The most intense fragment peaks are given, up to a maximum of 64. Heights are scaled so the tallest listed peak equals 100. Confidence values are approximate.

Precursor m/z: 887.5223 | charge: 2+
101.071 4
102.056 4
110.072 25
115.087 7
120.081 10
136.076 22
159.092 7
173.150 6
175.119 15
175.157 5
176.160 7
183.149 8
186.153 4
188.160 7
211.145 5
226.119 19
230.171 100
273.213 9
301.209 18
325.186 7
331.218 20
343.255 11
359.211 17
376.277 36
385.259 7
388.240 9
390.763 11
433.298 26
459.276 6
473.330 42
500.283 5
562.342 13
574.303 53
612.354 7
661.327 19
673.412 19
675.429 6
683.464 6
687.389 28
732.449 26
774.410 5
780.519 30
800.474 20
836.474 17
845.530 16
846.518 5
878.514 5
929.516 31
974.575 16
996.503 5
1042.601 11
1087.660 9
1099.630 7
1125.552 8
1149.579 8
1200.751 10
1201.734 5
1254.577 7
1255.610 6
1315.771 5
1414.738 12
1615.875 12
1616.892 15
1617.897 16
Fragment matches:
y1: 376.277
y2: 433.298
y3: 562.342
y4: 675.429
y5: 732.449
y6: 845.530
y7: 974.575
y8: 1087.660
y9: 1200.751
y10: 1315.771
b1: 301.209
b2: 388.240
b3: 459.276
b4: 574.303
b5: 687.389
b6: 800.474
b7: 929.516
b8: 1042.601
b9: 1099.630
a1: 273.213
precursor-H2O²⁺: 878.514
E immonium: 102.056
intact tag: 230.171
ID: [TMT6plex]-ASADLIEIGLEGK[TMT6plex], probability 0.99
Calculated mass: 1773.0290 Da | Bonds covered: 12 of 12 | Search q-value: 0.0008 | Species: Homo sapiens | Measured neutral mass: 1773.030 Da | Specificity: one end was not made by the enzyme

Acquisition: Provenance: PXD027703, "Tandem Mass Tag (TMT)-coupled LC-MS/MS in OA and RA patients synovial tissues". The sample analysed here came from Homo sapiens. Proteins were proteolysed with trypsin. Spectra were acquired by HCD fragmentation; the instrument was Q Exactive.